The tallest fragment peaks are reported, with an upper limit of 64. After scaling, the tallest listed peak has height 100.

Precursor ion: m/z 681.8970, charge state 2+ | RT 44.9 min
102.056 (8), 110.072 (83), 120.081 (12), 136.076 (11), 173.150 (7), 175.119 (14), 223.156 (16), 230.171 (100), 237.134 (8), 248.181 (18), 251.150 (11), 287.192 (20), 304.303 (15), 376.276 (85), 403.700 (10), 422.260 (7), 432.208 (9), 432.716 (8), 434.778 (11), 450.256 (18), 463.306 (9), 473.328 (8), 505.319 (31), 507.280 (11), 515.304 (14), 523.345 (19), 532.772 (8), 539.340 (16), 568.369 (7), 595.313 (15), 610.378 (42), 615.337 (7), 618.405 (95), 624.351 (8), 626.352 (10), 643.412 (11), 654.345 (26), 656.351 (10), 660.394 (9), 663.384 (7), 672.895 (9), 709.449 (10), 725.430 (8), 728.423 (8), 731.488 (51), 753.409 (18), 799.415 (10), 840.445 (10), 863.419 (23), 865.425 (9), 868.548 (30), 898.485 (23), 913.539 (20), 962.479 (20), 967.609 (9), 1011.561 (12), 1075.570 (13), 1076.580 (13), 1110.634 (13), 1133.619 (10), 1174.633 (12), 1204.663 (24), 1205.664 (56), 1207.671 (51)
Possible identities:
  (+229.16)-GYGFVSFK(+229.16), probability 0.99
PTMs: a TMT 6/10/11-plex tag on the N-terminus and a TMT 6/10/11-plex tag on K8
Mass error: +3.3 ppm
Backbone bonds with an ion: 7 of 7
From protein: RNA-binding protein 42 (Rbm42, Q6AXT7)
Location: 421-428
Taxon: Rattus norvegicus
Interpreted peaks: 230.171 is intact tag, 376.276 is y1, 610.378 is y3, 654.345 is b4, 287.192 is b1, 913.539 is y6, 523.345 is y2, 753.409 is b5, 450.256 is b2, 120.081 is F immonium, 507.280 is b3, 136.076 is Y immonium, 709.449 is y4, 626.352 is a4, 840.445 is b6, 672.895 is prec-H2O 2+, 422.260 is a2

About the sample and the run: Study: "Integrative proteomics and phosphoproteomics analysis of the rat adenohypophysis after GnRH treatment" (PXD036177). Derived from Rattus norvegicus. Sample details: material: adenohypophysis; multiplexed conditions: negative control and GnRH (gonadorelin) treated. The enzyme used for digestion was trypsin. Run on Q Exactive HF, fragmented with HCD.